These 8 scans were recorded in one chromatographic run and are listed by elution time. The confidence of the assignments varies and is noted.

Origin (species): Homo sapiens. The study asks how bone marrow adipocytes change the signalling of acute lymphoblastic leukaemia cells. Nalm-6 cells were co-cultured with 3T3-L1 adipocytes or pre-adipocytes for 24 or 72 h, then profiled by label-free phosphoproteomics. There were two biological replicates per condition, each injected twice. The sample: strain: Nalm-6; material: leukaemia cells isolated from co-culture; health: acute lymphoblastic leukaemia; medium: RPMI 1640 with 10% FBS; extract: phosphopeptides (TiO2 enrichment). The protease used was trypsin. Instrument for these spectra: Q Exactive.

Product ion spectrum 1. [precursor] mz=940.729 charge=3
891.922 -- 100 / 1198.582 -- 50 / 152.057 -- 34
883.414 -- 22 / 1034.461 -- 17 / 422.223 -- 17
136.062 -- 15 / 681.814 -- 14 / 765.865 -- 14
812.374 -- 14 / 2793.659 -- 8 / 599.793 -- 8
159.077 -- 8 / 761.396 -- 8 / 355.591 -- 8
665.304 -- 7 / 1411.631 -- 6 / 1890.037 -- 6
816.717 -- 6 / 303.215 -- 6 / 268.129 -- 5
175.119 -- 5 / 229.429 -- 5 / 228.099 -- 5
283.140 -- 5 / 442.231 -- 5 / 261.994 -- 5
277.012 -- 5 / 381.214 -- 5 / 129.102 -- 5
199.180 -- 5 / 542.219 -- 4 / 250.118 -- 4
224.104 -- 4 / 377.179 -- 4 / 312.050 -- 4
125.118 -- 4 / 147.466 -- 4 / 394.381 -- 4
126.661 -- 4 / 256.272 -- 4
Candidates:
- SAS(ph)PTIEAQGTS(ph)PAHDNIAFQDSTSK 0.60
- SAS(ph)PT(ph)IEAQGTSPAHDNIAFQDSTSK 0.10
- SAS(ph)PTIEAQGT(ph)SPAHDNIAFQDSTSK 0.10
- SASPT(ph)IEAQGTS(ph)PAHDNIAFQDSTSK 0.05
The peaks do not settle the modification site.
From protein: Inositol 1,4,5-triphosphate receptor associated 2 (IRAG2, Q12912)
Location: 129-154
Protein's organism: Homo sapiens
Ion assignments, assuming the first:
891.922 -- 100 unassigned / 1198.582 -- 50 unassigned / 152.057 -- 34 unassigned
883.414 -- 22 y8 / 1034.461 -- 17 unassigned / 422.223 -- 17 y4
136.062 -- 15 unassigned / 681.814 -- 14 y12(2+) / 765.865 -- 14 y14(2+)
812.374 -- 14 y7 / 2793.659 -- 8 unassigned / 599.793 -- 8 unassigned
159.077 -- 8 b2 / 761.396 -- 8 unassigned / 355.591 -- 8 unassigned
665.304 -- 7 y6 / 1411.631 -- 6 unassigned / 1890.037 -- 6 unassigned
816.717 -- 6 unassigned / 303.215 -- 6 unassigned / 268.129 -- 5 unassigned
175.119 -- 5 unassigned / 229.429 -- 5 unassigned / 228.099 -- 5 b3-H3PO4
283.140 -- 5 unassigned / 442.231 -- 5 internal IEAQ / 261.994 -- 5 unassigned
277.012 -- 5 unassigned / 381.214 -- 5 unassigned / 129.102 -- 5 y1-H2O
199.180 -- 5 unassigned / 542.219 -- 4 unassigned / 250.118 -- 4 unassigned
224.104 -- 4 unassigned / 377.179 -- 4 unassigned / 312.050 -- 4 unassigned
125.118 -- 4 unassigned / 147.466 -- 4 unassigned / 394.381 -- 4 unassigned
126.661 -- 4 unassigned / 256.272 -- 4 unassigned

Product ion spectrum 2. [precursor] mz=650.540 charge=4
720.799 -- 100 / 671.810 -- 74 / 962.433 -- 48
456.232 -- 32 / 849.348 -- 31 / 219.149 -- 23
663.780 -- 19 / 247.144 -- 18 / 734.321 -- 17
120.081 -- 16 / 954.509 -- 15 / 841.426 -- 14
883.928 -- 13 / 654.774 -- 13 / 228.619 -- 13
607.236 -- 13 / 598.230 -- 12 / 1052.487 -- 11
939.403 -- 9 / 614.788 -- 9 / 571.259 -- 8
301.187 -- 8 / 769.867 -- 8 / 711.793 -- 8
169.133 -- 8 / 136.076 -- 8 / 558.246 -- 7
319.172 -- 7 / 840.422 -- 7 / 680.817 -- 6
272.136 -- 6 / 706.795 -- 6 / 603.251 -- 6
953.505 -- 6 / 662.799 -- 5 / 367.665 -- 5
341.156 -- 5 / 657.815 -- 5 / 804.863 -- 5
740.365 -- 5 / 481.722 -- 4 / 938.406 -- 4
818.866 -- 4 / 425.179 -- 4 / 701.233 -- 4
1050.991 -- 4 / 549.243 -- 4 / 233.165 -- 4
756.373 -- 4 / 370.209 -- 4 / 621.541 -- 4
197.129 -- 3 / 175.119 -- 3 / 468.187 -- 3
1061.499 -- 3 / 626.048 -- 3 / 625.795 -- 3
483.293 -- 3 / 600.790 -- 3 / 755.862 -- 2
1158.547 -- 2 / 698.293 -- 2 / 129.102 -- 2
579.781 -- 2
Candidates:
- RDS(ph)FDDRGPSLNPVLDYDHGSR selected as M+1 0.90
Residues whose order the peaks leave open: R1-D2, S3-D5, D6-S10, G20-S21
Ion assignments:
720.799 -- 100 b12(2+) / 671.810 -- 74 b12-H3PO4(2+) / 962.433 -- 48 y8
456.232 -- 32 y4 / 849.348 -- 31 y7 / 219.149 -- 23 unassigned
663.780 -- 19 b11(2+) / 247.144 -- 18 unassigned / 734.321 -- 17 y6
120.081 -- 16 Imm-F / 954.509 -- 15 unassigned / 841.426 -- 14 unassigned
883.928 -- 13 b16-H3PO4(2+) / 654.774 -- 13 b11-H2O(2+) / 228.619 -- 13 y4(2+)
607.236 -- 13 b10(2+) / 598.230 -- 12 b10-H2O(2+) / 1052.487 -- 11 unassigned
939.403 -- 9 unassigned / 614.788 -- 9 b11-H3PO4(2+) / 571.259 -- 8 y5
301.187 -- 8 unassigned / 769.867 -- 8 b14-H3PO4(2+) / 711.793 -- 8 b12-H2O(2+)
169.133 -- 8 internal PV-CO / 136.076 -- 8 Imm-Y / 558.246 -- 7 b10-H3PO4(2+)
319.172 -- 7 y3 / 840.422 -- 7 unassigned / 680.817 -- 6 unassigned
272.136 -- 6 b2 / 706.795 -- 6 unassigned / 603.251 -- 6 b5-H3PO4
953.505 -- 6 unassigned / 662.799 -- 5 unassigned / 367.665 -- 5 y6(2+)
341.156 -- 5 b3-H3PO4 / 657.815 -- 5 unassigned / 804.863 -- 5 unassigned
740.365 -- 5 unassigned / 481.722 -- 4 y8(2+) / 938.406 -- 4 unassigned
818.866 -- 4 b14(2+) / 425.179 -- 4 y7(2+) / 701.233 -- 4 b5
1050.991 -- 4 unassigned / 549.243 -- 4 unassigned / 233.165 -- 4 unassigned
756.373 -- 4 unassigned / 370.209 -- 4 unassigned / 621.541 -- 4 unassigned
197.129 -- 3 internal PV / 175.119 -- 3 y1 / 468.187 -- 3 unassigned
1061.499 -- 3 y9 / 626.048 -- 3 prec-H3PO4(4+) isotope / 625.795 -- 3 prec-H3PO4(4+)
483.293 -- 3 unassigned / 600.790 -- 3 unassigned / 755.862 -- 2 unassigned
1158.547 -- 2 y10 / 698.293 -- 2 unassigned / 129.102 -- 2 unassigned
579.781 -- 2 y10(2+)

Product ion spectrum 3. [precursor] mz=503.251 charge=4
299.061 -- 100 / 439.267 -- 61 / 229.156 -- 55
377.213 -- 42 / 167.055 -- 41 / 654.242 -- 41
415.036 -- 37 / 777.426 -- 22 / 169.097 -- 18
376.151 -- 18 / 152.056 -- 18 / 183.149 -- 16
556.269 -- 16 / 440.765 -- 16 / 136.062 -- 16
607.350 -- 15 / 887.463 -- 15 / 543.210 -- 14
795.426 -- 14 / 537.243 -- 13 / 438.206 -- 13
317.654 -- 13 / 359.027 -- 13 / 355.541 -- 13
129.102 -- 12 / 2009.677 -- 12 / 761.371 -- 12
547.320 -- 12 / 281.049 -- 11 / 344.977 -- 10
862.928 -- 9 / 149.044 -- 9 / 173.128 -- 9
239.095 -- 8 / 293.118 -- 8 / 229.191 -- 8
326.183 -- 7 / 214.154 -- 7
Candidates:
- RAS(ph)MQPIQIAEGTGITTR 0.60
Ion assignments:
299.061 -- 100 unassigned / 439.267 -- 61 unassigned / 229.156 -- 55 unassigned
377.213 -- 42 y3 / 167.055 -- 41 unassigned / 654.242 -- 41 b5
415.036 -- 37 unassigned / 777.426 -- 22 unassigned / 169.097 -- 18 unassigned
376.151 -- 18 b6(2+) / 152.056 -- 18 unassigned / 183.149 -- 16 unassigned
556.269 -- 16 b5-H3PO4 / 440.765 -- 16 unassigned / 136.062 -- 16 unassigned
607.350 -- 15 unassigned / 887.463 -- 15 y9-H2O / 543.210 -- 14 unassigned
795.426 -- 14 unassigned / 537.243 -- 13 unassigned / 438.206 -- 13 unassigned
317.654 -- 13 unassigned / 359.027 -- 13 unassigned / 355.541 -- 13 unassigned
129.102 -- 12 unassigned / 2009.677 -- 12 unassigned / 761.371 -- 12 unassigned
547.320 -- 12 y5 / 281.049 -- 11 unassigned / 344.977 -- 10 unassigned
862.928 -- 9 unassigned / 149.044 -- 9 unassigned / 173.128 -- 9 unassigned
239.095 -- 8 unassigned / 293.118 -- 8 unassigned / 229.191 -- 8 unassigned
326.183 -- 7 unassigned / 214.154 -- 7 unassigned

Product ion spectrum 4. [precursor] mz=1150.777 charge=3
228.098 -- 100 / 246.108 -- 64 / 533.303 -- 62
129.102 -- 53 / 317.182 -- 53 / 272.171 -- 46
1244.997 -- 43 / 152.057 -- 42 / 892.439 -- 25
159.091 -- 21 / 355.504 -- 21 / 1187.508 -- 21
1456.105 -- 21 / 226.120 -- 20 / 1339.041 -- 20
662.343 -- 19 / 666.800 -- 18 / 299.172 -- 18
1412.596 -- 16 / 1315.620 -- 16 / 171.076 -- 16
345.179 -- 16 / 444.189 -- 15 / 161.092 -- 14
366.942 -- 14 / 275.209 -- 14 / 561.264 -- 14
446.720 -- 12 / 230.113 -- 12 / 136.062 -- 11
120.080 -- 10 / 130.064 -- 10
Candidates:
- STGVSFWTQDS(ph)DENEQEQQS(ph)DTEEGSNKK 0.40
- STGVSFWT(ph)QDSDENEQEQQS(ph)DTEEGSNKK 0.20
- STGVS(ph)FWTQDSDENEQEQQS(ph)DTEEGSNKK 0.15
- STGVSFWT(ph)QDS(ph)DENEQEQQSDTEEGSNKK 0.05
The peaks do not settle the modification site.
Ion assignments, assuming the first:
228.098 -- 100 b3-H2O / 246.108 -- 64 b3 / 533.303 -- 62 y5
129.102 -- 53 y1-H2O / 317.182 -- 53 a4 / 272.171 -- 46 unassigned
1244.997 -- 43 unassigned / 152.057 -- 42 unassigned / 892.439 -- 25 y8
159.091 -- 21 Imm-W / 355.504 -- 21 unassigned / 1187.508 -- 21 unassigned
1456.105 -- 21 unassigned / 226.120 -- 20 unassigned / 1339.041 -- 20 unassigned
662.343 -- 19 y6 / 666.800 -- 18 y12-H3PO4(2+) / 299.172 -- 18 unassigned
1412.596 -- 16 y12-H2O / 1315.620 -- 16 unassigned / 171.076 -- 16 b2-H2O
345.179 -- 16 b4 / 444.189 -- 15 unassigned / 161.092 -- 14 a2
366.942 -- 14 unassigned / 275.209 -- 14 y2 / 561.264 -- 14 b6-H2O
446.720 -- 12 y8(2+) / 230.113 -- 12 internal TQ / 136.062 -- 11 unassigned
120.080 -- 10 Imm-F / 130.064 -- 10 unassigned

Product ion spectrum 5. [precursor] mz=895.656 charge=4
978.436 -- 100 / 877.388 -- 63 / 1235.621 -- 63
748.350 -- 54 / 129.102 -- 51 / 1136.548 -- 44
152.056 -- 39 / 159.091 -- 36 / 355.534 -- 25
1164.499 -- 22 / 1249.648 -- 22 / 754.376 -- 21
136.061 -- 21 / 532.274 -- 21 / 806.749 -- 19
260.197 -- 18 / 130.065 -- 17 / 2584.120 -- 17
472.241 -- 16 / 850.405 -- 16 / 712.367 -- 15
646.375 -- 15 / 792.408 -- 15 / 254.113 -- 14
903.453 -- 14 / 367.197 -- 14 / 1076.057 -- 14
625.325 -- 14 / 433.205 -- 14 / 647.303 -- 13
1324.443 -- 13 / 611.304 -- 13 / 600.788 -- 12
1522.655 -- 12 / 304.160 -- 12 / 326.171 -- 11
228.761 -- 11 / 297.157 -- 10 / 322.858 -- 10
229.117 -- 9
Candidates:
- EAKPGAAEPEVGVPSSLS(ph)PSSPSSSWTETDVEER 0.35
- EAKPGAAEPEVGVPSSLSPSS(ph)PSSSWTETDVEER 0.20
- EAKPGAAEPEVGVPS(ph)SLSPSSPSSSWTETDVEER 0.15
- EAKPGAAEPEVGVPSS(ph)LSPSSPSSSWTETDVEER 0.15
The peaks do not settle the modification site.
Ion assignments, assuming the first:
978.436 -- 100 y8 / 877.388 -- 63 y7 / 1235.621 -- 63 b13
748.350 -- 54 y6 / 129.102 -- 51 unassigned / 1136.548 -- 44 b12
152.056 -- 39 unassigned / 159.091 -- 36 Imm-W / 355.534 -- 25 unassigned
1164.499 -- 22 y9 / 1249.648 -- 22 unassigned / 754.376 -- 21 b8
136.061 -- 21 unassigned / 532.274 -- 21 y4 / 806.749 -- 19 unassigned
260.197 -- 18 unassigned / 130.065 -- 17 unassigned / 2584.120 -- 17 b26-H2O
472.241 -- 16 unassigned / 850.405 -- 16 unassigned / 712.367 -- 15 unassigned
646.375 -- 15 unassigned / 792.408 -- 15 unassigned / 254.113 -- 14 unassigned
903.453 -- 14 unassigned / 367.197 -- 14 unassigned / 1076.057 -- 14 unassigned
625.325 -- 14 b7 / 433.205 -- 14 y3 / 647.303 -- 13 y5
1324.443 -- 13 unassigned / 611.304 -- 13 unassigned / 600.788 -- 12 unassigned
1522.655 -- 12 y13 / 304.160 -- 12 y2 / 326.171 -- 11 internal PEV
228.761 -- 11 unassigned / 297.157 -- 10 internal PGAA / 322.858 -- 10 unassigned
229.117 -- 9 internal EV

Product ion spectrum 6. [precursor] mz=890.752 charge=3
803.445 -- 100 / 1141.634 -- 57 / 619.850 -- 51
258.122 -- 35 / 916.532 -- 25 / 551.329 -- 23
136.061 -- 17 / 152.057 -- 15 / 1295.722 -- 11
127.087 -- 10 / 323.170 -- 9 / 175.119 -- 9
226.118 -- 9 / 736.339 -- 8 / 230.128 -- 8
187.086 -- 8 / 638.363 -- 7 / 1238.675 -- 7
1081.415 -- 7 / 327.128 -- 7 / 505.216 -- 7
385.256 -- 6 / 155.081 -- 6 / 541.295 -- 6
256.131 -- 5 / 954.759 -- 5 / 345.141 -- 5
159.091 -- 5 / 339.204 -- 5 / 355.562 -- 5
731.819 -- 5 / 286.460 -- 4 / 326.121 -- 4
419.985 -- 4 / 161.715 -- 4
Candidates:
- ESQMTPSHGGS(ph)PVGPPQLPIMSSLR 0.45
- ESQMT(ph)PSHGGSPVGPPQLPIMSSLR 0.35
- ESQMTPS(ph)HGGSPVGPPQLPIMSSLR 0.10
The peaks do not settle the modification site.
From protein: Peregrin (BRPF1, P55201)
Location: 916-940
Protein's organism: Homo sapiens
Ion assignments, assuming the first:
803.445 -- 100 y7 / 1141.634 -- 57 y10 / 619.850 -- 51 y11(2+)
258.122 -- 35 unassigned / 916.532 -- 25 y8 / 551.329 -- 23 unassigned
136.061 -- 17 unassigned / 152.057 -- 15 unassigned / 1295.722 -- 11 y12
127.087 -- 10 internal GP-CO / 323.170 -- 9 internal PPQ / 175.119 -- 9 y1
226.118 -- 9 internal PQ / 736.339 -- 8 unassigned / 230.128 -- 8 unassigned
187.086 -- 8 unassigned / 638.363 -- 7 unassigned / 1238.675 -- 7 unassigned
1081.415 -- 7 unassigned / 327.128 -- 7 b3-H2O / 505.216 -- 7 unassigned
385.256 -- 6 unassigned / 155.081 -- 6 internal GP / 541.295 -- 6 unassigned
256.131 -- 5 unassigned / 954.759 -- 5 unassigned / 345.141 -- 5 b3
159.091 -- 5 unassigned / 339.204 -- 5 internal PQL / 355.562 -- 5 unassigned
731.819 -- 5 unassigned / 286.460 -- 4 unassigned / 326.121 -- 4 unassigned
419.985 -- 4 unassigned / 161.715 -- 4 unassigned

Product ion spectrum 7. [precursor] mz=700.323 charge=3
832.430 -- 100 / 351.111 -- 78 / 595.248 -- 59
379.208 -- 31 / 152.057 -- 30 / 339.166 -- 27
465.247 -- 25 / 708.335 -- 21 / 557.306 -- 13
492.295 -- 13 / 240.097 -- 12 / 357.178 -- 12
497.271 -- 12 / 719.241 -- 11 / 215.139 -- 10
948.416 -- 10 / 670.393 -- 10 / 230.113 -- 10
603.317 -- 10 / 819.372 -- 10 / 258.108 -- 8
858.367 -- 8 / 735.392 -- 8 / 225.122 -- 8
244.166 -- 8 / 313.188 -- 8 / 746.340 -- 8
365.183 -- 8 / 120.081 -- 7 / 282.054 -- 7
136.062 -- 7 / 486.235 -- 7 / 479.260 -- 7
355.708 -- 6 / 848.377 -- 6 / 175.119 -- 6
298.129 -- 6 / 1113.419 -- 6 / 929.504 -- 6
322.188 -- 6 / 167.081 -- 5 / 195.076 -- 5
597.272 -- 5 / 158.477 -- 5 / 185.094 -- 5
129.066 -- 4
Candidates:
- ELNFVTDSVEQELPSS(ph)PK 0.85
From protein: Centrosomal protein of 76 kDa (CEP76, Q8TAP6)
Location: 68-85
Protein's organism: Homo sapiens
Residues whose order the peaks leave open: E1-N3, F4-V5, T6-S8, V9-E12, P14-S16, P17-K18
Ion assignments:
832.430 -- 100 unassigned / 351.111 -- 78 unassigned / 595.248 -- 59 y5
379.208 -- 31 unassigned / 152.057 -- 30 unassigned / 339.166 -- 27 b3-H2O
465.247 -- 25 unassigned / 708.335 -- 21 y6 / 557.306 -- 13 unassigned
492.295 -- 13 unassigned / 240.097 -- 12 unassigned / 357.178 -- 12 b3
497.271 -- 12 y5-H3PO4 / 719.241 -- 11 unassigned / 215.139 -- 10 a2
948.416 -- 10 y8-NH3 / 670.393 -- 10 unassigned / 230.113 -- 10 unassigned
603.317 -- 10 b5 / 819.372 -- 10 unassigned / 258.108 -- 8 unassigned
858.367 -- 8 unassigned / 735.392 -- 8 unassigned / 225.122 -- 8 b2-H2O
244.166 -- 8 y2 / 313.188 -- 8 y3-H3PO4 / 746.340 -- 8 unassigned
365.183 -- 8 unassigned / 120.081 -- 7 Imm-F / 282.054 -- 7 unassigned
136.062 -- 7 unassigned / 486.235 -- 7 b4-H2O / 479.260 -- 7 unassigned
355.708 -- 6 unassigned / 848.377 -- 6 unassigned / 175.119 -- 6 unassigned
298.129 -- 6 y5(2+) / 1113.419 -- 6 unassigned / 929.504 -- 6 unassigned
322.188 -- 6 unassigned / 167.081 -- 5 unassigned / 195.076 -- 5 unassigned
597.272 -- 5 y10(2+) / 158.477 -- 5 unassigned / 185.094 -- 5 unassigned
129.066 -- 4 unassigned

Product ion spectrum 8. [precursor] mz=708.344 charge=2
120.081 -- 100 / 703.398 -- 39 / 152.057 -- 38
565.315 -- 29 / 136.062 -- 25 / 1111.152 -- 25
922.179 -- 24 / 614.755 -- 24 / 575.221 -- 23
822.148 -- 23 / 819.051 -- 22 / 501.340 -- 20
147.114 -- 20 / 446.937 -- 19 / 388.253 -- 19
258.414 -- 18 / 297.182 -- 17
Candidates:
- STFS(ph)PISDIGLAK 0.90
From protein: Histone-lysine N-methyltransferase, H3 lysine-79 specific (DOT1L, Q8TEK3)
Location: 1243-1255
Protein's organism: Homo sapiens
Residues whose order the peaks leave open: S1-I6, S7-D8, G10-A12
Ion assignments:
120.081 -- 100 Imm-F / 703.398 -- 39 y7 / 152.057 -- 38 unassigned
565.315 -- 29 y11-H3PO4(2+) / 136.062 -- 25 unassigned / 1111.152 -- 25 unassigned
922.179 -- 24 unassigned / 614.755 -- 24 unassigned / 575.221 -- 23 unassigned
822.148 -- 23 unassigned / 819.051 -- 22 unassigned / 501.340 -- 20 y5
147.114 -- 20 y1 / 446.937 -- 19 unassigned / 388.253 -- 19 y4
258.414 -- 18 unassigned / 297.182 -- 17 unassigned